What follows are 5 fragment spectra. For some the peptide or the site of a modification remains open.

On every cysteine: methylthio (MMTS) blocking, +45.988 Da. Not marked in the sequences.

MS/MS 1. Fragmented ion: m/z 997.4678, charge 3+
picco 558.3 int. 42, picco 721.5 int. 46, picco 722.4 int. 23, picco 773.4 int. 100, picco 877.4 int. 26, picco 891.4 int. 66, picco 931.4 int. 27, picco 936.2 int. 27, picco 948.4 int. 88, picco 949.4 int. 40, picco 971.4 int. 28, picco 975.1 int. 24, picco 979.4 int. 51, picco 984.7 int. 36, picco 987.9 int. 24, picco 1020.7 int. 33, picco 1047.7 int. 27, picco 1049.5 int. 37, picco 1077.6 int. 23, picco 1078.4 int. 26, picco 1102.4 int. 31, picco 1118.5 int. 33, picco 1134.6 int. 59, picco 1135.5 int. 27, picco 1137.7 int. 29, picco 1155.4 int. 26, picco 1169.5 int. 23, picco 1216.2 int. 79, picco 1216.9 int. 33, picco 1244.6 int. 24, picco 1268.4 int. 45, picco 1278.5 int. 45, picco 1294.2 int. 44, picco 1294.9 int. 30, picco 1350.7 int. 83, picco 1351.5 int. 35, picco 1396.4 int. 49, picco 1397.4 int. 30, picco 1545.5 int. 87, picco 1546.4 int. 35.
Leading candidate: LM(+15.99)EPVYQCEIQCPEVAVGGIYGVLNR as its M+2 isotope (confidence 90%)
From protein: Elongation factor 2 (BEMITA_LOCUS321, A0A7S5LK64)
Ions assigned:
mz,ion
948.4,y9
1545.5,b12
1350.7,b24^2
1216.2,b21^2
891.4,y8
1134.6,b20^2
1396.4,b11
721.5,y6
1268.4,b10
1294.2,b23^2
558.3,y5
949.4,y9+i
1049.5,b18^2
1546.4,b12+i
1020.7,b17^2
1118.5,y11
1397.4,b11+i
971.4,b16^2
931.4,y9-17
936.2,b15^2
1047.7,y10 or y19-18^2
1078.4,b19^2
877.4,b7 or b14-18^2
1155.4,b9
1244.6,b22^2

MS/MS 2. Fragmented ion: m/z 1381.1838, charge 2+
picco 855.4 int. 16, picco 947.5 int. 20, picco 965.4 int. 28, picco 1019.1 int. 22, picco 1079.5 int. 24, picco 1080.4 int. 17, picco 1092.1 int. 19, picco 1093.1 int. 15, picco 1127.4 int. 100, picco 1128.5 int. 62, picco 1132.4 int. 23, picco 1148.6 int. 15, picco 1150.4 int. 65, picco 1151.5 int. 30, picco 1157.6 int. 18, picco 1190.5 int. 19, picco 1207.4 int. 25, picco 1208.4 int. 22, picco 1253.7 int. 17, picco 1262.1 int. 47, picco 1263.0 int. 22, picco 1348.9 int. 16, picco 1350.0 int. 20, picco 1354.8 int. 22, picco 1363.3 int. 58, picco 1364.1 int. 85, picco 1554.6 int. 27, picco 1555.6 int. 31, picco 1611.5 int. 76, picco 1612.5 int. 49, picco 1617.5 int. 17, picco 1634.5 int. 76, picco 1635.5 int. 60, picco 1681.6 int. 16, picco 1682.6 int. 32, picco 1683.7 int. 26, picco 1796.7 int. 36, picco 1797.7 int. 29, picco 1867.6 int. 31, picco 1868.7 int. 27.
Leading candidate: HTGPGILSMANAGPNTN(+0.98)GSQFFITTVK (confidence 85%); alternatively something unlisted (confidence 15%)
Precursor mass error: -0.4 ppm
Ions assigned:
mz,ion
1127.4,y10
1611.5,y15
1634.5,b17
1150.4,b12
1128.5,y10+i
1635.5,b17+i
1612.5,y15+i
1262.1,y25^2
1796.7,y17
1682.6,y16
1555.6,y14+i
1867.6,y18
1151.5,b12+i
1797.7,y17+i
965.4,b10
1554.6,y14
1868.7,y18+i
1683.7,y16+i
1207.4,b13
1079.5,b11
1132.4,b12-18
1208.4,b13+i
1190.5,b13-17
1157.6,b23^2
1080.4,b11+i
1617.5,b17-17
855.4,y7

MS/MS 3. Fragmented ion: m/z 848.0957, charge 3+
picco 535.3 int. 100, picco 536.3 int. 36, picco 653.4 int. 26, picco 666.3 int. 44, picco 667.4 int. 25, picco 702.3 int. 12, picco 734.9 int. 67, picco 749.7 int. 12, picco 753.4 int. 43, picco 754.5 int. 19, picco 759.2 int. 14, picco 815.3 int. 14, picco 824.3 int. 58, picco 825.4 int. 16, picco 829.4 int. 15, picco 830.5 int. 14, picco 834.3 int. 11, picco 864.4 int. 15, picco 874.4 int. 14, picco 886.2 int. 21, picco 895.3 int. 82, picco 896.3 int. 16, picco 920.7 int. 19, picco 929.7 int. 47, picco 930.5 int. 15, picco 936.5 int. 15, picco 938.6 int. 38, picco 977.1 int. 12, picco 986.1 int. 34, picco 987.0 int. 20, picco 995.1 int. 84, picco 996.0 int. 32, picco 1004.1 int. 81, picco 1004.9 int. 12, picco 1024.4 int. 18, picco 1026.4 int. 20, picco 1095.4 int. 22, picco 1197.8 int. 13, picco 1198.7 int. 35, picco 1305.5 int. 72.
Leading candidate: YKPTDATTNPSLILMAASMPQYK as its M+1 isotope (confidence 80%); alternatively YKPTDATTN(+0.98)PSLILMAASMPQYK (confidence 10%)
From protein: Transaldolase (BEMITA_LOCUS5308, A0A7S5HG88)
Ions assigned (first sequence):
mz,ion
535.3,y4
995.1,b19-18^2
895.3,y8
1004.1,b19^2
824.3,y7
929.7,b18-18^2
666.3,y5
753.4,y6
938.6,b18^2
536.3,y4+i
667.4,y5+i
1026.4,y9
754.5,y6+i
825.4,y7+i
896.3,y8+i
874.4,y16-17^2 or y16-18^2
702.3,b13^2

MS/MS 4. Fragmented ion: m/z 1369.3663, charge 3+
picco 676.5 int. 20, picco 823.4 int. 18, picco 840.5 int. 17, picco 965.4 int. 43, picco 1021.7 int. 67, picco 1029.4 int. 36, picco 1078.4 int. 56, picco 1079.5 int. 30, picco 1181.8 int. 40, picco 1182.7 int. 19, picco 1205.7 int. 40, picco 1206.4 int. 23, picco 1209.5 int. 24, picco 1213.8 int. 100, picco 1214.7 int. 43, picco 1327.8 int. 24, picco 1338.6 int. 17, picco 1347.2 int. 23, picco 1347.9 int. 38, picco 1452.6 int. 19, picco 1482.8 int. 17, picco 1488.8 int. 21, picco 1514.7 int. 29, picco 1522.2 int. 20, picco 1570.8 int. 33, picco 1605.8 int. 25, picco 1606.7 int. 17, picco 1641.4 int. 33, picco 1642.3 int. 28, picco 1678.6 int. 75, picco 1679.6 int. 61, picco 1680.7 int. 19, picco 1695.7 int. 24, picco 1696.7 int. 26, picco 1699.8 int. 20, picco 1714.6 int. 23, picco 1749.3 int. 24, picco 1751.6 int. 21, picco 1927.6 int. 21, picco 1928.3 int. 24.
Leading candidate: HLDQLTDAAIMELNLPTGIPFVYELDENFKPVVSM(+15.99)K as its M+2 isotope (confidence 80%); alternatively HLDQLTDAAIMELN(+0.98)LPTGIPFVYELDENFKPVVSM(+15.99)K as its M+1 isotope (confidence 10%)
From protein: Phosphoglycerate mutase (BEMITA_LOCUS7325, A0A7S5HG58)
Ions assigned (first sequence):
mz,ion
1213.8,y21^2
1678.6,b15
1679.6,b15+i
1078.4,b10
965.4,b9
1029.4,y17^2
1641.4,y29^2
1079.5,b10+i
1605.8,y28^2
1749.3,y31^2
1209.5,b11
1714.6,y14
1927.6,y34^2
676.5,y6
823.4,b7
1338.6,b12

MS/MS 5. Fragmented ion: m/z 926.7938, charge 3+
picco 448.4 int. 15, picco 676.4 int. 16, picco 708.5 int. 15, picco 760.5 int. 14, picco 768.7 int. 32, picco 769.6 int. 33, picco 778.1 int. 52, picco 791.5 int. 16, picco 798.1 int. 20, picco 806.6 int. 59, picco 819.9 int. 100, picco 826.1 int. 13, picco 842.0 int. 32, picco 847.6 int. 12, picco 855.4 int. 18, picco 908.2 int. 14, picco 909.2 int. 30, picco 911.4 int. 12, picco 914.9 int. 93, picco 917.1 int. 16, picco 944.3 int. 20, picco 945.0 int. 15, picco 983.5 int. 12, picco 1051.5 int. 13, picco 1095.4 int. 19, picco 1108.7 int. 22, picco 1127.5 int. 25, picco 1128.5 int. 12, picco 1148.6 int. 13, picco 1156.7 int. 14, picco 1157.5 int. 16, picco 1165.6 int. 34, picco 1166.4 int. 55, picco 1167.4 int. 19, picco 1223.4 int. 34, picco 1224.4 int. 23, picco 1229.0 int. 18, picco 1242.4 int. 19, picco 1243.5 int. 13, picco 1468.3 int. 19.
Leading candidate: HTGPGILSM(+15.99)ANAGPNTN(+0.98)GSQFFITTVK as its M+1 isotope (confidence 85%); alternatively HTGPGILSM(+15.99)ANAGPN(+0.98)TNGSQFFITTVK as its M+1 isotope (confidence 5%)
Ions assigned (first sequence):
mz,ion
806.6,y15^2
1166.4,b12
778.1,y14^2
1223.4,b13
1165.6,b23^2
842.0,y16^2
768.7,b16^2
1127.5,y10
1224.4,b13+i
1095.4,b11
1242.4,y11
1167.4,b12+i
855.4,y7
1243.5,y11+i
826.1,b17^2
1051.5,y20^2
1128.5,y10+i
983.5,y8

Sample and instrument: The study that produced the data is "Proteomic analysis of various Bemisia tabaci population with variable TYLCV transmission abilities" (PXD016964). The biological source of the sample is Bemisia tabaci. Whole-body proteomes of nine laboratory-reared whitefly populations from two cryptic species (MEAM1 and MED) differing in their ability to transmit Tomato yellow leaf curl virus were compared. The aim was to find insect and bacterial symbiont proteins associated with efficient virus transmission, with three biological and three technical replicates per population. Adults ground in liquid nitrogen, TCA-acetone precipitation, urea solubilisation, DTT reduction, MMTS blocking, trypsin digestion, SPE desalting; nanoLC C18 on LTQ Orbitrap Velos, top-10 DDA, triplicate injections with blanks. Sample conditions: material: whole adult insects; medium: cotton seedlings. Protein digestion was performed with trypsin. Which instrument? LTQ Orbitrap Velos. Low-resolution MS/MS; allow 0.5 m/z on fragment masses.